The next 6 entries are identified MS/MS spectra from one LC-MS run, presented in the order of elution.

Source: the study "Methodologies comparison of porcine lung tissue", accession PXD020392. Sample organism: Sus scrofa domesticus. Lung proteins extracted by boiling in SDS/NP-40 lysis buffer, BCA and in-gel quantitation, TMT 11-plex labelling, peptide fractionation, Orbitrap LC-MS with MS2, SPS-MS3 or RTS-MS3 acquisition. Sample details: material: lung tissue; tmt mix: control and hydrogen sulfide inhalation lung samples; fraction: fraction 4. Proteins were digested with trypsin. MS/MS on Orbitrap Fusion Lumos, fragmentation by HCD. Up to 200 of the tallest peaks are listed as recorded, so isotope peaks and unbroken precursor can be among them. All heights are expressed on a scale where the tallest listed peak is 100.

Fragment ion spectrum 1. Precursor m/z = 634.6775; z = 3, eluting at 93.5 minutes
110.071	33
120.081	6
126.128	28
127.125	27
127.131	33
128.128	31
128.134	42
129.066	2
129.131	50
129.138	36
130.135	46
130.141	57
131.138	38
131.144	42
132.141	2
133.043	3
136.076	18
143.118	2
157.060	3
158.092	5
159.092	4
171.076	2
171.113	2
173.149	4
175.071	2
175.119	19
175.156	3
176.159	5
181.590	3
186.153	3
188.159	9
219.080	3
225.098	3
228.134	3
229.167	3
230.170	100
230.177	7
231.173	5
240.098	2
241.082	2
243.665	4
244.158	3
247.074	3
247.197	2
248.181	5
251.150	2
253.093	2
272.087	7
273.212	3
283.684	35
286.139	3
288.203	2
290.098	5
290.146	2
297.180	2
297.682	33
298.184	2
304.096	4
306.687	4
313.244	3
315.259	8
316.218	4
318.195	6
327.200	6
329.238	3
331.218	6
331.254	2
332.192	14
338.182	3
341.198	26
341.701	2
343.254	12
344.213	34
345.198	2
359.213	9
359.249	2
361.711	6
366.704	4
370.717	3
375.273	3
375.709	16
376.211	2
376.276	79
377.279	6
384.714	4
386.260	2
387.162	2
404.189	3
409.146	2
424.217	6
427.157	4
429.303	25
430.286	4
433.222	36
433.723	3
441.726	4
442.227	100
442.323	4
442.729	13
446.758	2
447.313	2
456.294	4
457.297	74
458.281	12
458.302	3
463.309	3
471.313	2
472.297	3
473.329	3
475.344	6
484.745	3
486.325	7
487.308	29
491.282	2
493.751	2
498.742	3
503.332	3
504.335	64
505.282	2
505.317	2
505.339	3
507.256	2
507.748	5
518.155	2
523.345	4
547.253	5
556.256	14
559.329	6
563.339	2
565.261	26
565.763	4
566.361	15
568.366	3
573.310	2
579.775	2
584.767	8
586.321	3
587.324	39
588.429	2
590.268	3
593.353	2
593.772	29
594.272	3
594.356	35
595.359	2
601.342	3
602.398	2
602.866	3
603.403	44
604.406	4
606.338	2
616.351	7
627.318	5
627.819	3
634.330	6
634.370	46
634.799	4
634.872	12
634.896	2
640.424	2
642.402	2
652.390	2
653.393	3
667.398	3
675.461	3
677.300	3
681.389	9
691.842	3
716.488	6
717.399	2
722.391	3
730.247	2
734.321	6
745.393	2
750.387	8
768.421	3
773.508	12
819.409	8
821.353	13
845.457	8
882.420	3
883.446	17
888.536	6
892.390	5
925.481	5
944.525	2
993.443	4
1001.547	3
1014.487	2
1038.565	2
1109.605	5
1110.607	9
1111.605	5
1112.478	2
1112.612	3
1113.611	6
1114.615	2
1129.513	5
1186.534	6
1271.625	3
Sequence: [TMT6plex]-NLHSSDMN[Deamidated]GLVQK[TMT6plex] (very high)
Cleavages seen: 12 of 12; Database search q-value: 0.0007
What each peak is: 110.07 -> imm. H; 126.13 -> reporter; 127.13 -> reporter; 127.13 -> reporter; 128.13 -> reporter; 128.13 -> reporter; 129.13 -> reporter; 129.14 -> reporter; 130.14 -> reporter; 130.14 -> reporter; 131.14 -> reporter; 131.14 -> reporter; 132.14 -> reporter 13C; 143.12 -> internal GL-CO; 157.06 -> internal SS-H2O; 171.11 -> internal GL; 175.07 -> internal SS; 219.08 -> internal DM-CO; 225.10 -> internal HS; 228.13 -> internal VQ; 230.17 -> cleaved tag; 231.17 -> cleaved tag 13C; 244.16 -> y2-NH3²⁺; 247.07 -> internal DM; 251.15 -> internal LH; 272.09 -> internal SSD-H2O; 286.14 -> internal N[Deamidated]GL; 290.10 -> internal SSD; 297.68 -> b3²⁺; 298.18 -> b3²⁺ 13C; 304.10 -> internal MN[Deamidated]G; 316.22 -> a1; 332.19 -> b4-H2O²⁺; 338.18 -> internal LHS; 341.20 -> b4²⁺; 341.70 -> b4²⁺ 13C; 344.21 -> b1; 359.25 -> y1-NH3; 375.71 -> b5-H2O²⁺; 376.21 -> b5-H2O²⁺ 13C; 376.28 -> y1; 377.28 -> y1 13C; 384.71 -> b5²⁺; 427.16 -> internal HSSD; 429.30 -> a2; 433.22 -> b6-H2O²⁺; 433.72 -> b6-H2O²⁺ 13C; 442.23 -> b6²⁺; 442.73 -> b6²⁺ 13C; 457.30 -> b2; 458.30 -> b2 13C; 486.33 -> y2-H2O; 487.31 -> y2-NH3; 498.74 -> b7-H2O²⁺; 504.34 -> y2; 505.34 -> y2 13C; 507.75 -> b7²⁺; 556.26 -> b8-H2O²⁺; 565.26 -> b8²⁺; 565.76 -> b8²⁺ 13C; 566.36 -> a3; 584.77 -> b9-H2O²⁺; 593.77 -> b9²⁺; 594.27 -> b9²⁺ 13C; 594.36 -> b3; 595.36 -> b3 13C; 603.40 -> y3; 604.41 -> y3 13C; 653.39 -> a4; 681.39 -> b4; 716.49 -> y4; 768.42 -> b5; 773.51 -> y5; 883.45 -> b6; 888.54 -> y6; 1014.49 -> b7; 1129.51 -> b8; 1186.53 -> b9

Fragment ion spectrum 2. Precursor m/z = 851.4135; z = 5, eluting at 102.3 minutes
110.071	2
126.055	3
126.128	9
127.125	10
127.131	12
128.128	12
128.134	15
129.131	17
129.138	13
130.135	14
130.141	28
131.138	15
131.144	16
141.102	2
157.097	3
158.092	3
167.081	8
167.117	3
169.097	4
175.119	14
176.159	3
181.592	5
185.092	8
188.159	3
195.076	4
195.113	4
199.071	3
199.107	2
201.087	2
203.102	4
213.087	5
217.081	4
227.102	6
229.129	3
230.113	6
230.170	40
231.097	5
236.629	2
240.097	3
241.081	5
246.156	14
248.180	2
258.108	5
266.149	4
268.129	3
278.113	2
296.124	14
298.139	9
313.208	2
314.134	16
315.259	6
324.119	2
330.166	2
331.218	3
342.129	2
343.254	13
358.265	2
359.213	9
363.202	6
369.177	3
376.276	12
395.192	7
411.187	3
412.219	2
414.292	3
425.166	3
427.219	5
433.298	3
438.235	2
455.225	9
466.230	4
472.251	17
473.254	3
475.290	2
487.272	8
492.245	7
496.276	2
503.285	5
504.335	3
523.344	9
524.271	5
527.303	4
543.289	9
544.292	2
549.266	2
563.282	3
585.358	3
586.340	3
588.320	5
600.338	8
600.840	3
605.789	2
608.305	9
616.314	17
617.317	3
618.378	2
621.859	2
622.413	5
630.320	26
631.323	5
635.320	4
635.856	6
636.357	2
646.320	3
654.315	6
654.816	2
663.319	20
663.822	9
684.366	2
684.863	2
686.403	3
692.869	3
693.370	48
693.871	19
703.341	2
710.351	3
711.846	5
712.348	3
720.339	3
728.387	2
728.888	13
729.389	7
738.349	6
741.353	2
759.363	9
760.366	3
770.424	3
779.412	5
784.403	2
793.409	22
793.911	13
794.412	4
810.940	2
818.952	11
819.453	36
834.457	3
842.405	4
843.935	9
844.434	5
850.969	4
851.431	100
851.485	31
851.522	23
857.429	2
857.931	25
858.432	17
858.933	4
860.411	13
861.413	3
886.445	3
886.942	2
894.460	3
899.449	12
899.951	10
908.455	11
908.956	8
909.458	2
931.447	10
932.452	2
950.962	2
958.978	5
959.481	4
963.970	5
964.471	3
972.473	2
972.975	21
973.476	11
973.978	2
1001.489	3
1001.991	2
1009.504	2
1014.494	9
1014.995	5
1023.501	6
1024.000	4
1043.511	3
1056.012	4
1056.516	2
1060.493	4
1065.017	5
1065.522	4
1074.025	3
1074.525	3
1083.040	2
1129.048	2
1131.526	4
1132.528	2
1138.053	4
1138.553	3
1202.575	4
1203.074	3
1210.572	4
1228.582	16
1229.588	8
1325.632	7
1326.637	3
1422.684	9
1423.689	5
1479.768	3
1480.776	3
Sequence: [TMT6plex]-EQEPEK[TMT6plex]ADAEETETTQEPSELPPPAEATESAPEAR as its M+1 isotope (very high)
Cleavages seen: 29 of 34; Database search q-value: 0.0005
What each peak is: 126.13 -> reporter; 127.13 -> reporter; 127.13 -> reporter; 128.13 -> reporter; 128.13 -> reporter; 129.13 -> reporter; 129.14 -> reporter; 130.14 -> reporter; 130.14 -> reporter; 131.14 -> reporter; 131.14 -> reporter; 141.10 -> internal PA-CO; 157.10 -> internal PS-CO; 158.09 -> y1-NH3; 167.08 -> internal PS-H2O; 167.12 -> internal PP-CO; 169.10 -> internal PA; 175.12 -> y1; 185.09 -> internal PS; 195.11 -> internal PP; 199.07 -> internal SE-H2O; 199.11 -> internal EP-CO; 201.09 -> internal AE; 203.10 -> internal TT; 213.09 -> internal ET-H2O; 217.08 -> internal SE; 227.10 -> internal EP; 229.13 -> y2-NH3; 230.11 -> internal TQ; 230.17 -> cleaved tag; 231.10 -> internal ET; 236.63 -> y4²⁺; 240.10 -> internal QE-H2O; 246.16 -> y2; 258.11 -> internal QE; 266.15 -> internal PPA; 296.12 -> internal EPS-H2O; 298.14 -> internal PAE; 314.13 -> internal EPS; 330.17 -> internal SEL; 331.22 -> a1; 359.21 -> b1; 363.20 -> internal PPPA; 369.18 -> internal PAEA; 395.19 -> internal PPAE; 427.22 -> internal PSEL; 455.23 -> y4-NH3; 466.23 -> y9²⁺; 472.25 -> y4; 473.25 -> y4 13C; 487.27 -> b2; 492.25 -> internal PPPAE; 524.27 -> internal PSELP; 543.29 -> y5; 544.29 -> y5 13C; 563.28 -> internal PPPAEA; 588.32 -> a3; 600.34 -> b6²⁺; 600.84 -> b6²⁺ 13C; 605.79 -> y12-H2O²⁺; 616.31 -> b3; 617.32 -> b3 13C; 630.32 -> y6; 631.32 -> y6 13C; 635.86 -> b7²⁺; 636.36 -> b7²⁺ 13C; 654.32 -> y13-H2O²⁺; 654.82 -> y13-H2O²⁺ 13C; 663.32 -> y13²⁺; 663.82 -> y13²⁺ 13C; 684.37 -> b8-H2O²⁺; 684.86 -> b8-H2O²⁺ 13C; 693.37 -> b8²⁺; 693.87 -> b8²⁺ 13C; 711.85 -> y14²⁺; 712.35 -> y14²⁺ 13C; 728.89 -> b9²⁺; 729.39 -> b9²⁺ 13C; 741.35 -> y7-H2O; 759.36 -> y7; 760.37 -> y7 13C; 770.42 -> internal PEK[TMT6plex]AD; 784.40 -> b10-H2O²⁺; 793.41 -> b10²⁺; 793.91 -> b10²⁺ 13C; 794.41 -> b10²⁺ 13C2; 842.41 -> b5; 857.93 -> b11²⁺; 858.43 -> b11²⁺ 13C; 858.93 -> b11²⁺ 13C2; 860.41 -> y8; 861.41 -> y8 13C; 899.45 -> b12-H2O²⁺; 899.95 -> b12-H2O²⁺ 13C; 908.46 -> b12²⁺; 908.96 -> b12²⁺ 13C; 909.46 -> b12²⁺ 13C2; 931.45 -> y9; 932.45 -> y9 13C; 963.97 -> b13-H2O²⁺; 964.47 -> b13-H2O²⁺ 13C; 972.98 -> b13²⁺; 973.48 -> b13²⁺ 13C; 973.98 -> b13²⁺ 13C2; 1014.49 -> b14-H2O²⁺; 1015.00 -> b14-H2O²⁺ 13C; 1023.50 -> b14²⁺; 1024.00 -> b14²⁺ 13C; 1060.49 -> y10; 1065.02 -> b15-H2O²⁺; 1065.52 -> b15-H2O²⁺ 13C; 1074.03 -> b15²⁺; 1074.53 -> b15²⁺ 13C; 1129.05 -> b16-H2O²⁺; 1131.53 -> y11; 1132.53 -> y11 13C; 1138.05 -> b16²⁺; 1138.55 -> b16²⁺ 13C; 1202.58 -> b17²⁺; 1203.07 -> b17²⁺ 13C; 1210.57 -> y12-H2O; 1228.58 -> y12; 1229.59 -> y12 13C; 1325.63 -> y13; 1326.64 -> y13 13C; 1422.68 -> y14; 1423.69 -> y14 13C

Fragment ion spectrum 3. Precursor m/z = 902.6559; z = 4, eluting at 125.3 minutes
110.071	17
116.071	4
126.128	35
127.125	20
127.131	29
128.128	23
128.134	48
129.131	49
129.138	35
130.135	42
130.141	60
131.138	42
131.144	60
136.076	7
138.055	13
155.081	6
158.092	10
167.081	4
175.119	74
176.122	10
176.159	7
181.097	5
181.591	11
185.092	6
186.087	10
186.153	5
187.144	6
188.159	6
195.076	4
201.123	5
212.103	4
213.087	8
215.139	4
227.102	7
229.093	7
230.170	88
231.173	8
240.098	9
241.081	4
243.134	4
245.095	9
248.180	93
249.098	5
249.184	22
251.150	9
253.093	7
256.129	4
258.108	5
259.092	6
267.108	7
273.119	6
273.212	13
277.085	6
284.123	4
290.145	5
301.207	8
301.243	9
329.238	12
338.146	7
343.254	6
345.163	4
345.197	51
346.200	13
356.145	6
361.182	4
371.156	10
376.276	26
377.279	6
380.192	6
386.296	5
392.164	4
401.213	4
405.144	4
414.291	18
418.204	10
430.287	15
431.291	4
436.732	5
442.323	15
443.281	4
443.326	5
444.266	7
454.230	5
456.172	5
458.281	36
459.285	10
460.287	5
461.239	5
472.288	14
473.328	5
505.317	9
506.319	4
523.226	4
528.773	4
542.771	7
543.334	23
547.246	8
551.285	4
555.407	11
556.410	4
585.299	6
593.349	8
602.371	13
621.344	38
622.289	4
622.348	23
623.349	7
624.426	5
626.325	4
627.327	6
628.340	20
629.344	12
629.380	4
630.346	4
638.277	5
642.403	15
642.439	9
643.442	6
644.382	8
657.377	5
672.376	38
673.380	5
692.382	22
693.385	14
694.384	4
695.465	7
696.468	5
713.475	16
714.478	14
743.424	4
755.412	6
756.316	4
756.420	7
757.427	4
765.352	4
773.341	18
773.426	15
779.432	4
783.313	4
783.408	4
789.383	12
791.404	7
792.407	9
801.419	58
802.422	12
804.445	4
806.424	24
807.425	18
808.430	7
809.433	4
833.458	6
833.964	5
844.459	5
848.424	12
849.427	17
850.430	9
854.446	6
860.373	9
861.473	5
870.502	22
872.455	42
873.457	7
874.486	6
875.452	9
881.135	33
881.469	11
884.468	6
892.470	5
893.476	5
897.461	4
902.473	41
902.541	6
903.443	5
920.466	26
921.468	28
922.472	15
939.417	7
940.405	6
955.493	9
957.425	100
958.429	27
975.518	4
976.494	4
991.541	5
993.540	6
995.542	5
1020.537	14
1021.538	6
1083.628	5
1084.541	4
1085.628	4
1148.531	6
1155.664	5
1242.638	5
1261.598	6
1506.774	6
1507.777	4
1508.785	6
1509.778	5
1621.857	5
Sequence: [TMT6plex]-ALEEEAM[Oxidation]EQVGQAEHLEEEHDPSPEEQDR as its M+1 isotope (high)
Cleavages seen: 14 of 28; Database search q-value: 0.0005
What each peak is: 110.07 -> imm. H; 126.13 -> reporter; 127.13 -> reporter; 127.13 -> reporter; 128.13 -> reporter; 128.13 -> reporter; 129.13 -> reporter; 129.14 -> reporter; 130.14 -> reporter; 130.14 -> reporter; 131.14 -> reporter; 131.14 -> reporter; 158.09 -> y1-NH3; 175.12 -> y1; 176.12 -> y1 13C; 230.17 -> cleaved tag; 231.17 -> cleaved tag 13C; 273.12 -> y2-NH3; 273.21 -> a1; 290.15 -> y2; 301.21 -> b1; 338.15 -> internal AEH; 356.15 -> internal PEE; 380.19 -> internal EHL; 386.30 -> a2; 405.14 -> internal M[Oxidation]EQ; 414.29 -> b2; 418.20 -> y3; 543.33 -> b3; 547.25 -> y4; 644.38 -> a4; 672.38 -> b4; 673.38 -> b4 13C; 756.32 -> y6-NH3; 773.34 -> y6; 773.43 -> a5; 783.41 -> b5-H2O; 801.42 -> b5; 802.42 -> b5 13C; 844.46 -> a6; 854.45 -> b6-H2O; 860.37 -> y7; 872.46 -> b6; 873.46 -> b6 13C; 939.42 -> y8-H2O; 940.41 -> y8-NH3; 955.49 -> b7-CH4SO; 957.43 -> y8; 958.43 -> y8 13C; 1084.54 -> b8-CH4SO; 1148.53 -> b8

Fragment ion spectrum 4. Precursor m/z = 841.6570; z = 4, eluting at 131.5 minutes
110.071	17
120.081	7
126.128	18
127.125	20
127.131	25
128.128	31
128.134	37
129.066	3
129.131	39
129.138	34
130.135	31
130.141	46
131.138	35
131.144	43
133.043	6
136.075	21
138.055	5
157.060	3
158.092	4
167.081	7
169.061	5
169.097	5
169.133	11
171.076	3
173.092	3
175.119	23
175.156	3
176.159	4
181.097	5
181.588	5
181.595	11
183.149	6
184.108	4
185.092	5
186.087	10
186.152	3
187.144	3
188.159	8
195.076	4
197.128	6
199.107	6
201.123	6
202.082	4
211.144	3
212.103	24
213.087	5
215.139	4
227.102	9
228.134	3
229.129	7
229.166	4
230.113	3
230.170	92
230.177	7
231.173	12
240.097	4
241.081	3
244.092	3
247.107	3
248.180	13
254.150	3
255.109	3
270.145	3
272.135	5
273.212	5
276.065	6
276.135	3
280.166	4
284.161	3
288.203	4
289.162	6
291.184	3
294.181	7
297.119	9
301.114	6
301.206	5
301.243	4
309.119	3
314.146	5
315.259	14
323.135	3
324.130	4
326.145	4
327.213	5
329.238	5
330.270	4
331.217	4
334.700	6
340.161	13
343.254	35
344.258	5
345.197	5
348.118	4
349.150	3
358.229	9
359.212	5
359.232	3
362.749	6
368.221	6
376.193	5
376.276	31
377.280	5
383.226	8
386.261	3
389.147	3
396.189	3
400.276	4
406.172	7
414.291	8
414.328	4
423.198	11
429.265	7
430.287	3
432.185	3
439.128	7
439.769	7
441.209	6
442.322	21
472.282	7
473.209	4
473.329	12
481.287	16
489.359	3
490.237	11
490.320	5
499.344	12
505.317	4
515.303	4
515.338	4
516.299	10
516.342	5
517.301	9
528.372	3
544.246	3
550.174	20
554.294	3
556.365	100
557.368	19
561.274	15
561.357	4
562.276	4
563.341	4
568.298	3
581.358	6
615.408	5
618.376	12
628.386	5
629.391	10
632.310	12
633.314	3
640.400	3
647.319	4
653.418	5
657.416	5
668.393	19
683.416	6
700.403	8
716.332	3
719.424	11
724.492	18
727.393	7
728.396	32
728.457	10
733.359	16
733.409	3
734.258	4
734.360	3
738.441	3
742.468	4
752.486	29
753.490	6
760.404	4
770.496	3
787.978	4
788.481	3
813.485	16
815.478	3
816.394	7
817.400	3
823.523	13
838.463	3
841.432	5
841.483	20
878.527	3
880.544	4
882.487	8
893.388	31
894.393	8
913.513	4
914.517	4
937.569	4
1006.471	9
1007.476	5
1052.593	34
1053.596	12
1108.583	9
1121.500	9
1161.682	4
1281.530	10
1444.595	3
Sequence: [TMT6plex]-LVGGPVAGGDPNQTIQGQYC[Carbamidomethyl]DIC[Carbamidomethyl]TAANSNR as its M+1 isotope (high)
Cleavages seen: 22 of 29; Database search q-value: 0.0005
What each peak is: 126.13 -> reporter; 127.13 -> reporter; 127.13 -> reporter; 128.13 -> reporter; 128.13 -> reporter; 129.13 -> reporter; 129.14 -> reporter; 130.14 -> reporter; 130.14 -> reporter; 131.14 -> reporter; 131.14 -> reporter; 133.04 -> imm. C(cam); 136.08 -> imm. Y; 158.09 -> y1-NH3; 175.12 -> y1; 186.09 -> internal AGG; 212.10 -> internal GGP; 228.13 -> internal VAG; 230.17 -> cleaved tag; 231.17 -> cleaved tag 13C; 254.15 -> internal GPV; 272.14 -> y2-NH3; 289.16 -> y2; 301.11 -> internal AGGD; 314.15 -> internal QGQ; 315.26 -> a1; 340.16 -> internal PNQ; 343.25 -> b1; 344.26 -> b1 13C; 349.15 -> internal GQY; 376.19 -> y3; 389.15 -> internal C[Carbamidomethyl]DI; 414.33 -> a2; 439.13 -> internal YC[Carbamidomethyl]D; 441.21 -> internal PNQT; 442.32 -> b2; 473.21 -> y4-NH3; 490.24 -> y4; 499.34 -> b3; 528.37 -> a4; 544.25 -> y5-NH3; 554.29 -> internal PNQTI; 556.37 -> b4; 557.37 -> b4 13C; 561.27 -> y5; 562.28 -> y5 13C; 632.31 -> y6; 633.31 -> y6 13C; 653.42 -> b5; 716.33 -> y7-NH3; 724.49 -> a6; 733.36 -> y7; 734.36 -> y7 13C; 752.49 -> b6; 753.49 -> b6 13C; 823.52 -> b7; 880.54 -> b8; 893.39 -> y8; 894.39 -> y8 13C; 937.57 -> b9; 1006.47 -> y9; 1007.48 -> y9 13C; 1052.59 -> b10; 1053.60 -> b10 13C; 1121.50 -> y10; 1281.53 -> y11; 1444.60 -> y12

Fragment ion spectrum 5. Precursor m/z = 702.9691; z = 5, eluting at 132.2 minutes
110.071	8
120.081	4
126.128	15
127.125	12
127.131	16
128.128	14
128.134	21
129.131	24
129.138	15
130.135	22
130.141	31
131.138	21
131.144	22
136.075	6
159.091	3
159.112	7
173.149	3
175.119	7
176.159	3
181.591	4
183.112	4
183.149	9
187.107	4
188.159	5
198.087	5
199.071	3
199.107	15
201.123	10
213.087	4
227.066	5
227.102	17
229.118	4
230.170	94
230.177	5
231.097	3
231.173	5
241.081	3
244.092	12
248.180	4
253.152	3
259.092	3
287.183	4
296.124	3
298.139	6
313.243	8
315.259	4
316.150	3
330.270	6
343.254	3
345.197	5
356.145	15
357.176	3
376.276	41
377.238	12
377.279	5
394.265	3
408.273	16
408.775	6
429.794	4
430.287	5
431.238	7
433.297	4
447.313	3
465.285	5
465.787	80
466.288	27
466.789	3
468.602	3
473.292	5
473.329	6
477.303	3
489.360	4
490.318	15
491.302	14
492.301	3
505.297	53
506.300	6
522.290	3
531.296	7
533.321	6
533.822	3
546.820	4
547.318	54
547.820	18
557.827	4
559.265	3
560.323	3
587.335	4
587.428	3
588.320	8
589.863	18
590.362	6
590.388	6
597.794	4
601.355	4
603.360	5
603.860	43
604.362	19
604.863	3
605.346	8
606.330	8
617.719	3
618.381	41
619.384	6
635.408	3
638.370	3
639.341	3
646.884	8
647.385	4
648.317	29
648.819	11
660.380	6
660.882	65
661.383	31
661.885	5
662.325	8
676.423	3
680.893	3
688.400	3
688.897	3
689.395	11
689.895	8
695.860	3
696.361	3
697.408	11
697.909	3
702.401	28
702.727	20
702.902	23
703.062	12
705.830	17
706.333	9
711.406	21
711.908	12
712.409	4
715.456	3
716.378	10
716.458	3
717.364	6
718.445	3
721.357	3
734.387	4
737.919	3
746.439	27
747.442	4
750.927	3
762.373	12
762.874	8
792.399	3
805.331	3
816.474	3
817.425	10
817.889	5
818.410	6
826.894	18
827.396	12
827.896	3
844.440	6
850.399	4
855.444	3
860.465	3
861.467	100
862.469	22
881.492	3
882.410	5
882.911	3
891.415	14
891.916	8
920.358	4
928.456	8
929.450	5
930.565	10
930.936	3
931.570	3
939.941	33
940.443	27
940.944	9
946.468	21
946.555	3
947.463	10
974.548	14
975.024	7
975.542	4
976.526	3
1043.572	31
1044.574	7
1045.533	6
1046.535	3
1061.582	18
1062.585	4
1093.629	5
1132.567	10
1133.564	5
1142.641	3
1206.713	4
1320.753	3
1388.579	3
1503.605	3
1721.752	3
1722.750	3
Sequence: [TMT6plex]-K[TMT6plex]LDDYLNTPLPEEIDTSTREDDDK[TMT6plex] as its M+1 isotope (very high)
Cleavages seen: 19 of 23; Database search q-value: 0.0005
What each peak is: 126.13 -> reporter; 127.13 -> reporter; 127.13 -> reporter; 128.13 -> reporter; 128.13 -> reporter; 129.13 -> reporter; 129.14 -> reporter; 130.14 -> reporter; 130.14 -> reporter; 131.14 -> reporter; 131.14 -> reporter; 136.08 -> imm. Y; 230.17 -> cleaved tag; 231.17 -> cleaved tag 13C; 356.15 -> internal PEE; 376.28 -> y1; 377.28 -> y1 13C; 408.27 -> b3²⁺; 408.78 -> b3²⁺ 13C; 465.79 -> b4²⁺; 466.29 -> b4²⁺ 13C; 466.79 -> b4²⁺ 13C2; 473.29 -> y2-H2O; 491.30 -> y2; 547.32 -> b5²⁺; 547.82 -> b5²⁺ 13C; 587.43 -> b1; 588.32 -> y3-H2O; 597.79 -> y8²⁺; 603.86 -> b6²⁺; 604.36 -> b6²⁺ 13C; 604.86 -> b6²⁺ 13C2; 606.33 -> y3; 648.32 -> y9²⁺; 648.82 -> y9²⁺ 13C; 660.88 -> b7²⁺; 661.38 -> b7²⁺ 13C; 661.89 -> b7²⁺ 13C2; 705.83 -> y10²⁺; 706.33 -> y10²⁺ 13C; 711.41 -> b8²⁺; 711.91 -> b8²⁺ 13C; 712.41 -> b8²⁺ 13C2; 721.36 -> y4; 750.93 -> b9-H2O²⁺; 762.37 -> y11²⁺; 762.87 -> y11²⁺ 13C; 816.47 -> b10²⁺; 817.89 -> y12-H2O²⁺; 826.89 -> y12²⁺; 827.40 -> y12²⁺ 13C; 827.90 -> y12²⁺ 13C2; 850.40 -> y5; 882.41 -> y13-H2O²⁺; 882.91 -> y13-H2O²⁺ 13C; 891.42 -> y13²⁺; 891.92 -> y13²⁺ 13C; 930.57 -> b4; 930.94 -> y14-H2O²⁺; 931.57 -> b4 13C; 939.94 -> y14²⁺; 940.44 -> y14²⁺ 13C; 940.94 -> y14²⁺ 13C2; 1093.63 -> b5; 1206.71 -> b6; 1320.75 -> b7

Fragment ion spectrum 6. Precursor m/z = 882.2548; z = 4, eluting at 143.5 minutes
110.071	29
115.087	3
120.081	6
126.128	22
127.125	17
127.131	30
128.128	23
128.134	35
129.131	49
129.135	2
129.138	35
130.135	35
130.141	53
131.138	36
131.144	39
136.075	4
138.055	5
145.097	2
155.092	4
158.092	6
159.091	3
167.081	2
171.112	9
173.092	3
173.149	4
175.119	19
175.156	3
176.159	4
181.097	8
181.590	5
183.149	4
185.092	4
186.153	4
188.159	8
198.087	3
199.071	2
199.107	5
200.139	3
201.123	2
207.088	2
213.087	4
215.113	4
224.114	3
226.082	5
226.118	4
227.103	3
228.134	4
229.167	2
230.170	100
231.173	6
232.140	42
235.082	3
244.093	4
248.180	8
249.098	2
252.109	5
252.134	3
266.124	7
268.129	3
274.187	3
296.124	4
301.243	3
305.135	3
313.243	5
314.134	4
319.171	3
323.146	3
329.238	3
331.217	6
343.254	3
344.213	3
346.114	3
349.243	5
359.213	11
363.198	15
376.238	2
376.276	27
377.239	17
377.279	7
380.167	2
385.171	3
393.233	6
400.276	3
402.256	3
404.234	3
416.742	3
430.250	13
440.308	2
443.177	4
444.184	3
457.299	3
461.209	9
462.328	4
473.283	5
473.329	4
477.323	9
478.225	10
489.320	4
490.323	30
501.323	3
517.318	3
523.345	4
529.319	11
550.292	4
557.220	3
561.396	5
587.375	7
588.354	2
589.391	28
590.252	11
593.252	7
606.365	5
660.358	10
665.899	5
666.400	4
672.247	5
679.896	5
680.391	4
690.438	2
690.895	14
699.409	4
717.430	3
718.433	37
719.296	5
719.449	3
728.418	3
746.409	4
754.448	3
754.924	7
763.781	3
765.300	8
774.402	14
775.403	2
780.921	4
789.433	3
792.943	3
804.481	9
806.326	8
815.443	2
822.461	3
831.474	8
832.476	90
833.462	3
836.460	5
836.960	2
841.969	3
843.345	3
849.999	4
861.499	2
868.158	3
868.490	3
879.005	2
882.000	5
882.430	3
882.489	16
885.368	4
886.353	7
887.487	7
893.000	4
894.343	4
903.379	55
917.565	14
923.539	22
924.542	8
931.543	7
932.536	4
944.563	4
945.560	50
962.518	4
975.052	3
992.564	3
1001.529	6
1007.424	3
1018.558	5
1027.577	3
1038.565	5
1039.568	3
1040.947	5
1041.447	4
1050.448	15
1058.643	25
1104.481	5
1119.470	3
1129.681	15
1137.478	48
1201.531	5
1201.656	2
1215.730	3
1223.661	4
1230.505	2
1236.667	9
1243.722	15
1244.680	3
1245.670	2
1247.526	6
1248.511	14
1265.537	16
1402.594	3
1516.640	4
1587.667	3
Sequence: [TMT6plex]-EAVMNINK[TMT6plex]PESLFK[TMT6plex]PTN[Deamidated]GFLETK[TMT6plex] as its M+1 isotope (high)
Cleavages seen: 19 of 22
What each peak is: 120.08 -> imm. F; 126.13 -> reporter; 127.13 -> reporter; 127.13 -> reporter; 128.13 -> reporter; 128.13 -> reporter; 129.13 -> reporter; 129.14 -> reporter; 129.14 -> reporter; 130.14 -> reporter; 130.14 -> reporter; 131.14 -> reporter; 131.14 -> reporter; 230.17 -> cleaved tag; 231.17 -> cleaved tag 13C; 331.22 -> a1; 359.21 -> b1; 376.28 -> y1; 377.28 -> y1 13C; 402.26 -> a2; 430.25 -> b2; 477.32 -> y2; 501.32 -> a3; 529.32 -> b3; 588.35 -> y3-H2O; 606.37 -> y3; 660.36 -> b4; 679.90 -> b8²⁺; 680.39 -> b8²⁺ 13C; 719.45 -> y4; 728.42 -> b9²⁺; 746.41 -> a5; 763.78 -> b14³⁺; 774.40 -> b5; 775.40 -> b5 13C; 792.94 -> b10²⁺; 836.46 -> b11²⁺; 836.96 -> b11²⁺ 13C; 868.16 -> b17³⁺; 868.49 -> b17³⁺ 13C; 882.00 -> precursor⁴⁺; 887.49 -> b6; 893.00 -> b12²⁺; 923.54 -> y6; 924.54 -> y6 13C; 1001.53 -> b7; 1038.57 -> y7; 1039.57 -> y7 13C; 1236.67 -> y9